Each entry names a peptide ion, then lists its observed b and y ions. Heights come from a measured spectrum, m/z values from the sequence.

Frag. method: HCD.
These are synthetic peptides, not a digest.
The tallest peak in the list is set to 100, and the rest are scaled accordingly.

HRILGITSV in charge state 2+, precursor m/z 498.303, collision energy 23
<pre>
  118.086,12.9 [y1+]
  205.118,82.5 [y2+]
  289.182,1.8 [b5++]
  294.167,8.2 [b2+]
  306.166,41.8 [y3+]
  345.724,24.1 [b6++]
  396.248,100.0 [b7++]
  407.251,5.2 [b3+]
  419.250,1.8 [y4+]
  439.764,97.8 [b8++]
  476.271,8.1 [y5+]
  520.335,24.6 [b4+]
  577.357,11.1 [b5+]
  589.356,2.9 [y6+]
  690.441,93.8 [b6+]
  702.440,3.7 [y7+]
  791.489,63.3 [b7+]
  858.541,5.5 [y8+]
  878.521,15.9 [b8+]
</pre>

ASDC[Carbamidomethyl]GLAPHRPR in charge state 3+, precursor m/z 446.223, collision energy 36
<pre>
  159.076,19.6 [b2+]
  175.119,16.9 [y1+]
  214.640,0.7 [y3++]
  272.172,26.3 [y2+]
  274.103,1.3 [b3+]
  283.169,6.2 [y4++]
  331.696,54.2 [y5++]
  367.214,36.4 [y6++]
  423.756,18.2 [y7++]
  428.273,5.0 [y3+]
  452.267,81.9 [y8++]
  532.283,100.0 [y9++]
  565.332,5.3 [y4+]
  589.796,35.4 [y10++]
  633.312,21.0 [y11++]
  662.385,24.4 [y5+]
  733.422,8.8 [y6+]
  846.506,1.0 [y7+]
  903.527,3.1 [y8+]
</pre>

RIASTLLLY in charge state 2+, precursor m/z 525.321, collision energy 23
<pre>
  182.081,24.4 [y1+]
  270.192,0.2 [b2+]
  295.165,37.6 [y2+]
  321.700,3.8 [b6++]
  341.230,0.5 [b3+]
  378.242,32.9 [b7++]
  408.249,2.3 [y3+]
  428.262,0.2 [b4+]
  434.784,20.9 [b8++]
  521.333,0.3 [y4+]
  529.309,1.6 [b5+]
  642.393,23.3 [b6+]
  755.477,100.0 [b7+]
  868.561,31.0 [b8+]
</pre>

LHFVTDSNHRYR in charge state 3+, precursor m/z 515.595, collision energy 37
<pre>
  175.119,100.0 [y1+]
  251.150,65.7 [b2+]
  338.182,16.0 [y2+]
  398.219,15.4 [b3+]
  416.712,79.9 [y6++]
  494.283,20.1 [y3+]
  524.750,9.2 [y8++]
  574.284,52.2 [y9++]
  647.818,85.2 [y10++]
  716.347,8.0 [y11++]
</pre>